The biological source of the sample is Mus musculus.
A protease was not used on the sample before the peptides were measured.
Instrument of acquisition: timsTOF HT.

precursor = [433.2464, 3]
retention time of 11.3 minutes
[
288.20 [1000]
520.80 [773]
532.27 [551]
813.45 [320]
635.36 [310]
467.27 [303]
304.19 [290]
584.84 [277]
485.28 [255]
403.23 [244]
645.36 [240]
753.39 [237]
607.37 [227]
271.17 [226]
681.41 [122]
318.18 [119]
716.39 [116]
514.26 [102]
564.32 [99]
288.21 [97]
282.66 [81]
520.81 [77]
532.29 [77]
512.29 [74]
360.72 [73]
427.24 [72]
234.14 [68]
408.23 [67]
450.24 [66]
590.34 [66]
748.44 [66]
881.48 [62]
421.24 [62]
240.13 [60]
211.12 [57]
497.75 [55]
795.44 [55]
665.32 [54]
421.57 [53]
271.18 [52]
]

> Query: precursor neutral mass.
1296.717 Da, where the mass equals 3 times (m/z − 1.00728).

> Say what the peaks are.
234.14 b4-H2O^2, 240.13 b2-H2O, 271.17 y2-NH3, 282.66 b5-H2O^2, 288.20 y2, 318.18 b6-H2O^2, 403.23 y3, 427.24 parent-H2O^3, 467.27 b4-H2O, 485.28 b4, 512.29 y9-NH3^2, 514.26 y4-H2O, 520.80 y9^2, 532.27 y4, 564.32 b5-H2O, 584.84 y10^2, 635.36 b6-H2O, 645.36 y5, 716.39 y6, 748.44 b7-H2O, 795.44 y7-H2O, 813.45 y7

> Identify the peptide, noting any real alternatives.
  EKARPALEDLR (confidence 0.99)

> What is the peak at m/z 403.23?
m/z 403.23 represents y3, namely the last 3 residues (DLR), charge 1+.